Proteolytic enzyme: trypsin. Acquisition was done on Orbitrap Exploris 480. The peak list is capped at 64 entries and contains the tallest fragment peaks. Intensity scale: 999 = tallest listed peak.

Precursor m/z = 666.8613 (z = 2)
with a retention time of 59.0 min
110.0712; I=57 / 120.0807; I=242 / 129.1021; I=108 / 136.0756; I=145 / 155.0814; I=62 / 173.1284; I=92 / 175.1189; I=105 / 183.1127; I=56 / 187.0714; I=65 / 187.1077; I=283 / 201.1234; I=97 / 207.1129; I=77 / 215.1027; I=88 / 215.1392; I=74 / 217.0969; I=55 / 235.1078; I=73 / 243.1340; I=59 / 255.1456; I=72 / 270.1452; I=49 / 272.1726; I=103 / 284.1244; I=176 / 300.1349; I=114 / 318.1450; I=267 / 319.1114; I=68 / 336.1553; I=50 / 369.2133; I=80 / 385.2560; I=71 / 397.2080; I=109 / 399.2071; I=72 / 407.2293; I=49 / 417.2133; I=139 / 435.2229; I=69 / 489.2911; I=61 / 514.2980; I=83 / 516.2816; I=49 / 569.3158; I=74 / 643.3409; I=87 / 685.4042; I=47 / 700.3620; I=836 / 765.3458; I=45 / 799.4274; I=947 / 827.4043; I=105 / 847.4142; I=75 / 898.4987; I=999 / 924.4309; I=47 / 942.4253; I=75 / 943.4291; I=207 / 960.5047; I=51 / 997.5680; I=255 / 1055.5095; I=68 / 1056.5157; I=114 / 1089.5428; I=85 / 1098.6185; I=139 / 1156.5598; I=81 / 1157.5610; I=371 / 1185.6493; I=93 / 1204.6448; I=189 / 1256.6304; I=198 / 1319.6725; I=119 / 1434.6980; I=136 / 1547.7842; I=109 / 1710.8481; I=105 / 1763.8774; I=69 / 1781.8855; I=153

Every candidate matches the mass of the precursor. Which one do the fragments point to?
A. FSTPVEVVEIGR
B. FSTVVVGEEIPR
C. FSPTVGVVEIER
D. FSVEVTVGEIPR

Option B. Number of matched b and y ions: 6 for A, 14 for B, 4 for C and 7 for D.

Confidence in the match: confident
Assigned peaks: 120.0807 -> imm F | 173.1284 -> TV-CO internal | 175.1189 -> y(1)+ | 183.1127 -> TV-H2O internal | 187.0714 -> GE internal | 201.1234 -> TV internal | 207.1129 -> a(2)+ | 215.1392 -> EI-CO internal | 217.0969 -> b(2)-H2O+ | 235.1078 -> b(2)+ | 243.1340 -> EI internal | 255.1456 -> y(2)-NH3+ | 272.1726 -> y(2)+ | 318.1450 -> b(3)-H2O+ | 336.1553 -> b(3)+ | 385.2560 -> y(3)+ | 407.2293 -> a(4)+ | 417.2133 -> b(4)-H2O+ | 435.2229 -> b(4)+ | 514.2980 -> y(4)+ | 516.2816 -> b(5)-H2O+ | 643.3409 -> y(5)+ | 700.3620 -> y(6)+ | 799.4274 -> y(7)+ | 898.4987 -> y(8)+ | 997.5680 -> y(9)+ | 1098.6185 -> y(10)+ | 1185.6493 -> y(11)+
Further peaks fit a co-eluting peptide: DVQPGEIVTIDEEGLHSR/3 at m/z 665.33, with 215.1027 -> b(2)+ | 399.2071 -> y(3)+ | 569.3158 -> y(5)+ | 827.4043 -> y(7)+ | 942.4253 -> y(8)+ | 1055.5095 -> y(9)+ | 1156.5598 -> y(10)+